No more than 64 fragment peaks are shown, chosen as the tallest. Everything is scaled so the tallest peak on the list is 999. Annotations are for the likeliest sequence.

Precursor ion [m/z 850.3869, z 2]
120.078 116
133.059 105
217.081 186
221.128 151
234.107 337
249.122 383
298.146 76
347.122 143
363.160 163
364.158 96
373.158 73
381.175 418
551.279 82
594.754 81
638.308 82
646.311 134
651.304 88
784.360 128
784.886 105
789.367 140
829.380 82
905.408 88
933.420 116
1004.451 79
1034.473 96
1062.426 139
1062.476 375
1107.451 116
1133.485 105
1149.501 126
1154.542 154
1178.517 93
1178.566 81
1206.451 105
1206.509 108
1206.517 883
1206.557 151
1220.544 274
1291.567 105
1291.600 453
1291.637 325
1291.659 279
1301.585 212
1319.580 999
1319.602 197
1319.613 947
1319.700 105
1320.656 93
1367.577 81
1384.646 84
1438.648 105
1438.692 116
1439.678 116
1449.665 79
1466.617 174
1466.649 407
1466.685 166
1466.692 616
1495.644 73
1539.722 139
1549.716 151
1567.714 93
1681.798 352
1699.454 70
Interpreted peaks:
- 120.078: immonium F
- 133.059: y1
- 217.081: y2-NH3
- 234.107: y2
- 363.160: y3-H2O
- 381.175: y3
- 551.279: y5
- 594.754: b12-H2O^2+
- 638.308: y6
- 651.304: b13-H2O^2+
- 784.360: b15^2+
- 789.367: b7
- 933.420: b9
- 1034.473: a10
- 1062.476: b10
- 1149.501: b11
- 1154.542: y11
- 1178.517: a12
- 1206.517: b12
- 1291.600: a13
- 1301.585: b13-H2O
- 1319.602: b13
- 1367.577: y13-NH3
- 1384.646: y13
- 1449.665: b14-NH3
- 1466.685: b14
- 1495.644: y14-H2O
- 1539.722: a15
- 1549.716: b15-H2O
- 1567.714: b15
Peptide call: VSETESRGSESGIFTN (prob. 99%)
Precursor error: -6.1 ppm
Matched intensity: 43%
Bond coverage: 10 of 15
Protein match: Fibrinogen alpha chain (FGA, P02671)
Residues: 541-556
Residues whose order the peaks leave open: V1-E3, T4-E5, S6-R7, G8-S9

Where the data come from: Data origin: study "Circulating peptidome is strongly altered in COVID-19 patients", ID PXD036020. The analysed material came from Homo sapiens. Sample conditions: material: citrate plasma; extract: peptides (anion exchange enrichment, C18 SPE); clinical group: SARS-CoV-2 negative control. Take into account that no protease digestion was applied to these peptides. Instrument used: Q Exactive Plus.